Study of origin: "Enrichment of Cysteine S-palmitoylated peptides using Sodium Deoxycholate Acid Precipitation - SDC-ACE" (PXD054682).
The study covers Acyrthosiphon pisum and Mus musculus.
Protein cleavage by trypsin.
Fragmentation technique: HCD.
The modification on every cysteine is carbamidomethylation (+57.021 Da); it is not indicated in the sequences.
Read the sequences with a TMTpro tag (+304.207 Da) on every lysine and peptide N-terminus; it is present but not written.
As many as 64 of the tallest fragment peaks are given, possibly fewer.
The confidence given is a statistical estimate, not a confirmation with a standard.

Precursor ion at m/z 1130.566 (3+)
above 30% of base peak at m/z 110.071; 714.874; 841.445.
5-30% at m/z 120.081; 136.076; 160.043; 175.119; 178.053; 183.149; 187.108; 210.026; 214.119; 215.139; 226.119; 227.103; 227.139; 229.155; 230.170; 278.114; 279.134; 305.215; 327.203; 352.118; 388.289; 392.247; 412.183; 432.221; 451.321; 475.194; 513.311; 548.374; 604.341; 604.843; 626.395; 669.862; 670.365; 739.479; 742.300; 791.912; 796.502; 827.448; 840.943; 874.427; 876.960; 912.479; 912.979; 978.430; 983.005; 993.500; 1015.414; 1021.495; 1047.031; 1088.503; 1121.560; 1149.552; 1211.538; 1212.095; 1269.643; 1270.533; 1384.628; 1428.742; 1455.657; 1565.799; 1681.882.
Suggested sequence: AHILGPGAGEMVNEAALALEYGASCEDIAR (strong)
Explained intensity: 23%; Backbone bonds with an ion: 10 of 29; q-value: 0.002; Protein match: Dihydrolipoyl dehydrogenase, mitochondrial (Dld, O08749); Organism: Mus musculus; Cleavage: one end was not made by the enzyme; Residues whose order the peaks leave open: A1-H2, P6-E10, V12-E14, A15-L19, E20-Y21, G22-A29
Interpreted peaks: 110.071 (immonium H); 136.076 (immonium Y); 175.119 (y_1+); 604.843 (b_10++ iso1); 305.215 (intact tag); 604.341 (b_10++); 670.365 (b_11++ iso1); 513.311 (b_2+); 840.943 (b_14++); 739.479 (b_4+); 796.502 (b_5+); 978.430 (y_9+); 669.862 (b_11++); 626.395 (b_3+); 1270.533 (y_11+)